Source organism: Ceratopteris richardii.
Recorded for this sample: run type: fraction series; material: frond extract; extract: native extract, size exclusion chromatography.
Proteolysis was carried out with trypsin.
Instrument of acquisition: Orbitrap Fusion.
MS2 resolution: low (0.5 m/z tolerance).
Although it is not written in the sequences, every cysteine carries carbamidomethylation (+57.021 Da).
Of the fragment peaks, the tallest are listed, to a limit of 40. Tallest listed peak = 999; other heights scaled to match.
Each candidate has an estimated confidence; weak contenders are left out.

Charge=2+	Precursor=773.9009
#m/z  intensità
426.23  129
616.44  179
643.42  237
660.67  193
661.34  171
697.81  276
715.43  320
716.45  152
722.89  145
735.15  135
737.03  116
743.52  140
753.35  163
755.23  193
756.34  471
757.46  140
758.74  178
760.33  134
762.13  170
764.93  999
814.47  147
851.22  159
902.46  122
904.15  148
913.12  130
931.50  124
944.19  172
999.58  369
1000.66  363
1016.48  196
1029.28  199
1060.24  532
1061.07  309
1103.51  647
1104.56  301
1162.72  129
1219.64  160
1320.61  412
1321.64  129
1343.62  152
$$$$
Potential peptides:
1. ILTGYGWLEFYGK (99%)
Error: +0.3 ppm; Intensity explained: 34%; Organism: Ceratopteris richardii; Measured neutral mass: 1545.787 Da; Order not shown by the fragments: G4-Y5, G6-W7, E9-Y11, G12-K13
Interpreted peaks: 643.42: y5; 756.34: y6; 999.58: y8; 1219.64: y10; 1320.61: y11; 1343.62: b11; 1162.72: y9 or b10-H2O; 764.93: precursor-H2O++; 757.46: y6 isotope; 1321.64: y11 isotope